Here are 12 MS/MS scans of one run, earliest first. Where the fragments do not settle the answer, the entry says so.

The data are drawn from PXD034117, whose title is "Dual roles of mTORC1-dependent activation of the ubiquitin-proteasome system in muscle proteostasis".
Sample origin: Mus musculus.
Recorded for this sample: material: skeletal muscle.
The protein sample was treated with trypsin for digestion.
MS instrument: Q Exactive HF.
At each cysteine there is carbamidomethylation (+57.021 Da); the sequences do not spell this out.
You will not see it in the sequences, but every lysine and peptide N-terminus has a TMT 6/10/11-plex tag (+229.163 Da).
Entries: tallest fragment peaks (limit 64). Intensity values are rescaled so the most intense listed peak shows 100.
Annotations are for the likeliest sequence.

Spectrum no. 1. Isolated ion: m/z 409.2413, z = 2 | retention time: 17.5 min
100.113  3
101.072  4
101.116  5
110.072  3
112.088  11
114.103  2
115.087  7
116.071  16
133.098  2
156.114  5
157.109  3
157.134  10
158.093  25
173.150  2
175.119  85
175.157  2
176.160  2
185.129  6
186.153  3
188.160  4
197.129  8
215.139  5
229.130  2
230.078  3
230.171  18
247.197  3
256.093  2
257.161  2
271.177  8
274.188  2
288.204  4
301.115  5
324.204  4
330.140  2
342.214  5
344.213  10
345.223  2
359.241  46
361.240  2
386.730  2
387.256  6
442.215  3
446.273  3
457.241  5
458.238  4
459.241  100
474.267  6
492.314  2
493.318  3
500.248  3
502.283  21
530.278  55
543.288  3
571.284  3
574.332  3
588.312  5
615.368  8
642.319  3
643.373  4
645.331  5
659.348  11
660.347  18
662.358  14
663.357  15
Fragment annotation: none
Putative peptide: none found

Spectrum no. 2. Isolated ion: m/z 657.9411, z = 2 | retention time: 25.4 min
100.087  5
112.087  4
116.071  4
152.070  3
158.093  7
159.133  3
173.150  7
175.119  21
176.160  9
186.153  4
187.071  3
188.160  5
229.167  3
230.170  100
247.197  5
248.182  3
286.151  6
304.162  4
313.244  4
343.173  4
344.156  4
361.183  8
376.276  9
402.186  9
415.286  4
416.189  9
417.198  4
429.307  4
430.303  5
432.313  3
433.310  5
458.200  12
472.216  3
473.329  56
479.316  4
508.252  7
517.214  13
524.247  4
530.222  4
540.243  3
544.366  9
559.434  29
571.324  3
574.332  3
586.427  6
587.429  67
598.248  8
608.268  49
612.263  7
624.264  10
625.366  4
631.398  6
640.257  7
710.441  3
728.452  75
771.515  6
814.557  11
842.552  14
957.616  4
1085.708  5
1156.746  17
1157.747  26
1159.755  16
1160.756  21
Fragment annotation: none
Putative peptide: not identified

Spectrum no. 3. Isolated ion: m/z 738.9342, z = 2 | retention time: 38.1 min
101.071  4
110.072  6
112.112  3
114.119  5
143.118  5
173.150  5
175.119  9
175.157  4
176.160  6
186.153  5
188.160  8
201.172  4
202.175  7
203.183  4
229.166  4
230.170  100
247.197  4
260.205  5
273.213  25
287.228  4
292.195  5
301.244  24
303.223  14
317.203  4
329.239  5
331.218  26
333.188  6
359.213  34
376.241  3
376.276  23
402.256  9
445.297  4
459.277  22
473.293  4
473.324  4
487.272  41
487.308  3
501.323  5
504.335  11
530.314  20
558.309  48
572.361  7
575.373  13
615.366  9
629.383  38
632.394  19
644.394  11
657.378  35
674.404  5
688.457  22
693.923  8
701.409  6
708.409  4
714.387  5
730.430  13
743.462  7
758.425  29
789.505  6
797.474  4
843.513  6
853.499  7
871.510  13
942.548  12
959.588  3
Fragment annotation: none
Putative peptide: no confident match

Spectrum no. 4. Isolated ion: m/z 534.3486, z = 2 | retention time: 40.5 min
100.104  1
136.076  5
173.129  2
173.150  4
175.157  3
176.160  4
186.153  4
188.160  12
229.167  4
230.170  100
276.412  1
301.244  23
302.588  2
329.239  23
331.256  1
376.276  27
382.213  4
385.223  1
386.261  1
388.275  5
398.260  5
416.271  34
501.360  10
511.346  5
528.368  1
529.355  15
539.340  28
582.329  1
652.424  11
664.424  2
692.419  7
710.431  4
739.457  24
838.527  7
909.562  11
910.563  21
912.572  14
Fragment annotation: none
Putative peptide: unidentified

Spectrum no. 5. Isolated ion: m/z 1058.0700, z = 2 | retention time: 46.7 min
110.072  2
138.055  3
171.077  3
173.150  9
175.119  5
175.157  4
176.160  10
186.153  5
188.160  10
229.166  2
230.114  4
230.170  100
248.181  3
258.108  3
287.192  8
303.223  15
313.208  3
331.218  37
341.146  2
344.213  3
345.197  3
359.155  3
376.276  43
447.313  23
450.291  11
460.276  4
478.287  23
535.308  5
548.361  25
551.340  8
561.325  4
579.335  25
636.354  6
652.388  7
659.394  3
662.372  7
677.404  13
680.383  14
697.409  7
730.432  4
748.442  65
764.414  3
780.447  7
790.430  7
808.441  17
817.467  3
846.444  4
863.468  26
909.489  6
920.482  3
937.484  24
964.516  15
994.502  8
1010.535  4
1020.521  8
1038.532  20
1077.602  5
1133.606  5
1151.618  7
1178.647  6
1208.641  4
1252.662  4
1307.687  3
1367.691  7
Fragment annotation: none
Putative peptide: no reliable match
Part of the spectrum fits: TFTTQETITNAETAK, 2+, precursor 1057.58. Ions: 376.276 = y1+ | 447.313 = y2+ | 478.287 = b2+ | 548.361 = y3+ | 579.335 = b3+ | 677.404 = y4+ | 680.383 = b4+ | 748.442 = y5+ | 808.441 = b5+ | 937.484 = b6+ | 1038.532 = b7+ | 1151.618 = b8+ | 1252.662 = b9+

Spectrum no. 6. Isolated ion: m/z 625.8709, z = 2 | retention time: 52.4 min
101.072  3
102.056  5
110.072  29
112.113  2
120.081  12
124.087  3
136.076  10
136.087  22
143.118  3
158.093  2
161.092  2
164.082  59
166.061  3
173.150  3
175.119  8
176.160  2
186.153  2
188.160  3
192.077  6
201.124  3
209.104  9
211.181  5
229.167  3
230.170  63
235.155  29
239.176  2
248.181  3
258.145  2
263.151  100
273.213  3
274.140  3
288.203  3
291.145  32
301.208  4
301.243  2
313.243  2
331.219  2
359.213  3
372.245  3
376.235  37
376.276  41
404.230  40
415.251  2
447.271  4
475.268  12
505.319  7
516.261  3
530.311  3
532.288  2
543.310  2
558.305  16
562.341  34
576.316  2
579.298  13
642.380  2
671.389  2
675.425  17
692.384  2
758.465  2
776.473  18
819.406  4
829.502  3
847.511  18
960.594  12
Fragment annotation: 102.056 = Imm-E | 230.170 = whole tag | 273.213 = a1+ | 301.208 = b1+ | 376.276 = y1+ | 475.268 = b3+ | 505.319 = y2+ | 558.305 = b4-H2O+ | 576.316 = b4+ | 675.425 = y4+ | 758.465 = y5-H2O+ | 776.473 = y5+
Putative peptide: ASSTVAEK (prob. 0.45)

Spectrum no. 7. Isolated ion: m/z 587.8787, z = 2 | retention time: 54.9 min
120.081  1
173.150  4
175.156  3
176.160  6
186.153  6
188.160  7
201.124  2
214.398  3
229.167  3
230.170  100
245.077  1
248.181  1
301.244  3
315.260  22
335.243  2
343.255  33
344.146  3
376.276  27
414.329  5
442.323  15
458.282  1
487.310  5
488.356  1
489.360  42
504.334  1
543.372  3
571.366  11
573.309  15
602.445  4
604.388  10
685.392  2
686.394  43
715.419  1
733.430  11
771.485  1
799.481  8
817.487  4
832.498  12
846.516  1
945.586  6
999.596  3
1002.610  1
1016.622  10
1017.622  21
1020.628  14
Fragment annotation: 230.170 = whole tag | 301.244 = a1+ | 376.276 = y1+ | 414.329 = a2+ | 442.323 = b2+ | 487.310 = y2-NH3+ | 504.334 = y2+ | 543.372 = b3+ | 715.419 = y5-H2O+ | 733.430 = y5+ | 799.481 = b6+ | 846.516 = y6+
Putative peptide: VITAGQK (prob. 0.65)

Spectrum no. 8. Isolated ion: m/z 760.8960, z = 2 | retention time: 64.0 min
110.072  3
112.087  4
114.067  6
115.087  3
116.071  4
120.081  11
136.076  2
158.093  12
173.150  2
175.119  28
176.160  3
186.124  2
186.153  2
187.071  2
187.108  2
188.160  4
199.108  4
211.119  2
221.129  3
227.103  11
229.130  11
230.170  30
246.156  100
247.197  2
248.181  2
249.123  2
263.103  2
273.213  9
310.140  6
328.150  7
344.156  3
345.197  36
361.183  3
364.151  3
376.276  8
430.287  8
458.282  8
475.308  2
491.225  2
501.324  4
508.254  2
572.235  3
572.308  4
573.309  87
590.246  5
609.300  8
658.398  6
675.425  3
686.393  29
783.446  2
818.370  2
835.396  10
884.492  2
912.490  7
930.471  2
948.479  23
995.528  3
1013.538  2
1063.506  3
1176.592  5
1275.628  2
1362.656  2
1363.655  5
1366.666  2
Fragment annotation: none
Putative peptide: no peptide assigned

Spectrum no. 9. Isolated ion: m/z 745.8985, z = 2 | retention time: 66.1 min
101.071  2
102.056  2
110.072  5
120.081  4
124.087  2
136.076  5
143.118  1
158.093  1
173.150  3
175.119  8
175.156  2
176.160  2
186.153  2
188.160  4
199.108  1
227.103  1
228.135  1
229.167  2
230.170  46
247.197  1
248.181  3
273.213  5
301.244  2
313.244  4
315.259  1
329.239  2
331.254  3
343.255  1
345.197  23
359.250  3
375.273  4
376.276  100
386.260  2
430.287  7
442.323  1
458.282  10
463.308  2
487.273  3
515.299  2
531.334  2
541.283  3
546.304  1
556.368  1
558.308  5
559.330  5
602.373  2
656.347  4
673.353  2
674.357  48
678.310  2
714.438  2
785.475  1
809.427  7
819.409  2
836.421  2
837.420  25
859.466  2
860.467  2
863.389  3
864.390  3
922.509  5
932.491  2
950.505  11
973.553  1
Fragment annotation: none
Putative peptide: no peptide assigned

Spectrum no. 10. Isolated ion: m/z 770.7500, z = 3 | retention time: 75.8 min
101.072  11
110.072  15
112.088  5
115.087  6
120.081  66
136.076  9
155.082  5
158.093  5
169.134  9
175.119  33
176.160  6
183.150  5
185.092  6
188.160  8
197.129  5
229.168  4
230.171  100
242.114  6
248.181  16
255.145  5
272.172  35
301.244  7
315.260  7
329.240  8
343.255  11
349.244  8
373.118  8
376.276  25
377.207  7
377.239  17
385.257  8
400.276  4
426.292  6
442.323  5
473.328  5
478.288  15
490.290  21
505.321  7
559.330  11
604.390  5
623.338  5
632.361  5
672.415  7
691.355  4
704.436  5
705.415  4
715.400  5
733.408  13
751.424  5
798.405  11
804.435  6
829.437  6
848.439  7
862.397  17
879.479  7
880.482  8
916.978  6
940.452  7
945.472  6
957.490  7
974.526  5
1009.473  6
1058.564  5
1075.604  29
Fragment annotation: none
Putative peptide: no confident match

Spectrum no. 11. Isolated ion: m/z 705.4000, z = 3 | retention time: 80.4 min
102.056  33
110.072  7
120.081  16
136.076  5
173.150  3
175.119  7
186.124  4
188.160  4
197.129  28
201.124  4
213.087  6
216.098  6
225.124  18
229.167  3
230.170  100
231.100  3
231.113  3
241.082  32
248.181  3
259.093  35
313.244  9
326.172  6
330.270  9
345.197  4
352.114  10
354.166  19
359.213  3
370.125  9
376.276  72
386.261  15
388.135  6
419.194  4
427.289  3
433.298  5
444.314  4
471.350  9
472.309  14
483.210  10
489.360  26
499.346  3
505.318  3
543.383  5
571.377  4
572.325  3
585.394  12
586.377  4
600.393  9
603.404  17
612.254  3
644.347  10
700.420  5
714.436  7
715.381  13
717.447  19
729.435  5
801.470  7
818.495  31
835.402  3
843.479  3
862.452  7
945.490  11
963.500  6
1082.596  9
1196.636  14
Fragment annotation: none
Putative peptide: no peptide assigned

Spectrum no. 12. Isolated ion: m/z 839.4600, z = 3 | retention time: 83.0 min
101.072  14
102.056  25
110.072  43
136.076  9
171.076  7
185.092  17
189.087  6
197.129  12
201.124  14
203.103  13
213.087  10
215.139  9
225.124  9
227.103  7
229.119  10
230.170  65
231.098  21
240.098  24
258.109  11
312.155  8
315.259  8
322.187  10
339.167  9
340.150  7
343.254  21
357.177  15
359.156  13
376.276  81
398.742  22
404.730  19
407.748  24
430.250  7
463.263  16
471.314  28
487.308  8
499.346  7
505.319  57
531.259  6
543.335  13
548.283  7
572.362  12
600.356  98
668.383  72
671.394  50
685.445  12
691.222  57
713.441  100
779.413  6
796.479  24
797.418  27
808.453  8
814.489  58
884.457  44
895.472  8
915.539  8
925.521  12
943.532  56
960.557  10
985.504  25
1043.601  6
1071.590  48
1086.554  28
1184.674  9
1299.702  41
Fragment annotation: none
Putative peptide: unassigned